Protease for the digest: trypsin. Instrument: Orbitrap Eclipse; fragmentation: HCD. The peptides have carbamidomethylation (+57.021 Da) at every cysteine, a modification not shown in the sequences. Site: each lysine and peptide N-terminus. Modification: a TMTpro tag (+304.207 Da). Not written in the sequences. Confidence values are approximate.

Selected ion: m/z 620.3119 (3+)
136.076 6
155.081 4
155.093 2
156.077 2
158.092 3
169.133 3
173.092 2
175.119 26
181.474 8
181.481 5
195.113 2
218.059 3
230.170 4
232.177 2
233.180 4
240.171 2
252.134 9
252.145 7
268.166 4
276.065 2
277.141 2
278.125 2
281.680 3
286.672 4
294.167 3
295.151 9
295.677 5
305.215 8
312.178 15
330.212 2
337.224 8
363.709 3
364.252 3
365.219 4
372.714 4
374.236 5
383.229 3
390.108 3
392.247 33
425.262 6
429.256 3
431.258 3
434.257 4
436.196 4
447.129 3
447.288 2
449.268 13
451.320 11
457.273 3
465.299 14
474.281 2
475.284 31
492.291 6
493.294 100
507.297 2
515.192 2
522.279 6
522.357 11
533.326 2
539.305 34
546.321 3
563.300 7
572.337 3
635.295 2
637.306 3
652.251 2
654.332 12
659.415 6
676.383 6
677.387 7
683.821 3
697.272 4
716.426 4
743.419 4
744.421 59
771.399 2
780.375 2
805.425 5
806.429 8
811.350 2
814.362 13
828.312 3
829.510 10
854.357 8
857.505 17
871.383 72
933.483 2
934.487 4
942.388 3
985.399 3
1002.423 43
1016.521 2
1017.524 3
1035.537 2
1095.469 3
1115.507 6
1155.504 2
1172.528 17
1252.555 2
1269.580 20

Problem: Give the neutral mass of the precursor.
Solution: 1857.914 Da; that is (m/z − 1.00728) times 3.

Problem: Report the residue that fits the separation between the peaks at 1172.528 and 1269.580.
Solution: It works out to 97.052, which fits proline (P) (residue mass 97.053).

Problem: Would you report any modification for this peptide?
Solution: No modifications to list.

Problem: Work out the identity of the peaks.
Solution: int PG at 155.081, y1-NH3 at 158.092, y1 at 175.119, int PP at 195.113, int GC at 218.059, int PPG at 252.134, int PGL at 268.166, int CD at 276.065, y2-H2O at 294.167, y2-NH3 at 295.151, cleaved tag at 305.215, y2 at 312.178, a1 at 364.252, int PPGL at 365.219, int CDN at 390.108, b1 at 392.247, y3 at 425.262, y7^2 at 436.196, int GCDN at 447.129, a2 at 465.299, b2-H2O at 475.284, b2 at 493.294, y4-NH3 at 522.279, y4 at 539.305, b3-H2O at 572.337, y11^2 at 635.295, y5-NH3 at 637.306, y5 at 654.332, y12^2 at 683.821, a5 at 716.426, b5 at 744.421, y6 at 814.362, a6 at 829.510, y7-NH3 at 854.357, b6 at 857.505, y7 at 871.383, y8-NH3 at 985.399, y8 at 1002.423, y9 at 1115.507, y10-NH3 at 1155.504, y10 at 1172.528, y11-NH3 at 1252.555, y11 at 1269.580

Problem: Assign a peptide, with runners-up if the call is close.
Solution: STPPGLMGCDNIHR
Match confidence: high
Other possibilities: none
Another precursor seems to contribute: EELEQTYHAK, 3+, precursor 619.34. Ions: y1 at 451.320, y2 at 522.357, b2 at 563.300, y3 at 659.415, b3 at 676.383, b4 at 805.425, b5 at 933.483